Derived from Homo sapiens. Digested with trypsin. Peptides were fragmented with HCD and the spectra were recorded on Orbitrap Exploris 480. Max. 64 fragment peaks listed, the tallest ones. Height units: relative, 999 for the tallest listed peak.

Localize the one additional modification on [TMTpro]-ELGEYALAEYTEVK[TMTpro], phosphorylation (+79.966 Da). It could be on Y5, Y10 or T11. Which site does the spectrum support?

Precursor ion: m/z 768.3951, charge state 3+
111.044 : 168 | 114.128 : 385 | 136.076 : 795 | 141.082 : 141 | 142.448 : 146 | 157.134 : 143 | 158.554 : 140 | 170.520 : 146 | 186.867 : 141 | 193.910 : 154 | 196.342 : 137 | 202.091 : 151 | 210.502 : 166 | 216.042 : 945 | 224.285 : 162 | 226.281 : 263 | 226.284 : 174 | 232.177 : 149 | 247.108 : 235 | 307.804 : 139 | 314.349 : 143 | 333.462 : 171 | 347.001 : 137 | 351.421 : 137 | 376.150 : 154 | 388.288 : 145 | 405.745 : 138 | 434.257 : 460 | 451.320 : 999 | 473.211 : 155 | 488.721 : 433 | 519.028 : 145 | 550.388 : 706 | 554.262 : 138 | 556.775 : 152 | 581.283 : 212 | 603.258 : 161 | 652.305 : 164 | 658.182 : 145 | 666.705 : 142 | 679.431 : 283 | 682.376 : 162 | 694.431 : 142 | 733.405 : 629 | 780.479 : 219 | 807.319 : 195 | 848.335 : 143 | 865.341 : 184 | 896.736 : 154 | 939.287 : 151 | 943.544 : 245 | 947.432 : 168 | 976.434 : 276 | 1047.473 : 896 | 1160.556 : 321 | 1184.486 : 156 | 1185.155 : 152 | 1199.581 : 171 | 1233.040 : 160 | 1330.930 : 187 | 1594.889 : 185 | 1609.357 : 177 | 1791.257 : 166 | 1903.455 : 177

For b5 at 976.434, b6 at 1047.473 and b7 at 1160.556, Y5 gives a match and placement on Y10 gives none. Checked against b5 at 976.434, b6 at 1047.473 and b7 at 1160.556: Y5 fits, no fit for T11. The site is Y5, that is, [TMTpro]-ELGEY[Phospho]ALAEYTEVK[TMTpro].

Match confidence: 99%
Peak assignments: 136.076: imm(Y), 216.042: imm(Y(ph)), 434.257: b1, 451.320: y1, 550.388: y2, 679.431: y3, 733.405: b4, 780.479: y4, 943.544: y5, 976.434: b5, 1047.473: b6, 1160.556: b7